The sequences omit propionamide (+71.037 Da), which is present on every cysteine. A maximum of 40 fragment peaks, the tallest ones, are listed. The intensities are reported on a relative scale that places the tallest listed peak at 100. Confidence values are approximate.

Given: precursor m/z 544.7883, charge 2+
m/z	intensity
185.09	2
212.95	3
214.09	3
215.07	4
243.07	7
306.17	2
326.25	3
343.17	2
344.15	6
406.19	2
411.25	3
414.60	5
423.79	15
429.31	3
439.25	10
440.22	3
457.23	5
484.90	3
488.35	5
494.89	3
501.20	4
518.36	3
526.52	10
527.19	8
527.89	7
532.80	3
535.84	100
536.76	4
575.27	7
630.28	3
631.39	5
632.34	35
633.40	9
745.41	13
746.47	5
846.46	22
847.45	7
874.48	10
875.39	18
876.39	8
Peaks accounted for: prec-H2O 2+ at 535.84, y6 at 632.34, y8 at 846.46, y8 2+ at 423.79, y7 at 745.41, b4-H2O at 439.25, y6 iso1 at 633.40, y5 at 575.27, y8 iso1 at 847.45, b2 at 243.07, b3 at 344.15, b4 at 457.23, y7 iso1 at 746.47, a2 at 215.07, b3-H2O at 326.25, a4 at 429.31
Match: LETIGSNQAR - 99%
Chemical formula: C44H77N15O17
Calculated monoisotopic mass: 1087.5622 Da
Precursor error: -0.1 ppm
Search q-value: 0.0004
Measured neutral mass: 1087.562 Da
Order not fixed by the main ion series: L1-E2, S6-R10

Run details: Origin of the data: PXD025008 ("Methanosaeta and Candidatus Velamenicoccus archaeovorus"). Sample conditions: run type: fraction series; organism: Methanosaeta and Candidatus Velamenicoccus archaeovorus (enrichment culture); material: cells; medium: methanogenic medium with limonene as carbon source; fraction: gel slice 01. Digested with trypsin. Fragmentation: CID; instrument: LTQ Orbitrap Velos. Fragment masses are of low resolution, good to about 0.5 m/z.